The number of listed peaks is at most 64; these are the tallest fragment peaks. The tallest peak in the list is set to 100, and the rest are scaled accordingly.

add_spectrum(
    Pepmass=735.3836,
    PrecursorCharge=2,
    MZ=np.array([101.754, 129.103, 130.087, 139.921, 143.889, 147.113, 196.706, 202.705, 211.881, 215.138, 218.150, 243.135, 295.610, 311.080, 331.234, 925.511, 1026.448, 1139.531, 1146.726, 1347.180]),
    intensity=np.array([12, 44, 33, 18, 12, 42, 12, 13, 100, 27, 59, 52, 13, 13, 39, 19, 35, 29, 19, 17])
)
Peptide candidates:
1. IESSQHSQEILAK, probability 0.99
PTMs: none; Theoretical neutral mass: 1468.7522 Da; Mass error: +0.3 ppm; Explained intensity: 62%; Bond coverage: 6 of 12; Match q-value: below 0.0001; Organism: Bacillus subtilis; Measured neutral mass: 1468.753 Da
Annotated peaks: 218.150 y2 | 243.135 b2 | 129.103 y1-18 | 147.113 y1 | 331.234 y3 | 1026.448 b9 | 130.087 y1-17 | 1139.531 b10 | 215.138 a2 | 925.511 y8

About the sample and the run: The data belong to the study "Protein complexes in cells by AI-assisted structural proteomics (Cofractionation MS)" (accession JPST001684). The biological material was derived from Bacillus subtilis subsp. subtilis str. 168. Experimental condition: strain: 168. Digested with trypsin. These spectra were measured on Q Exactive.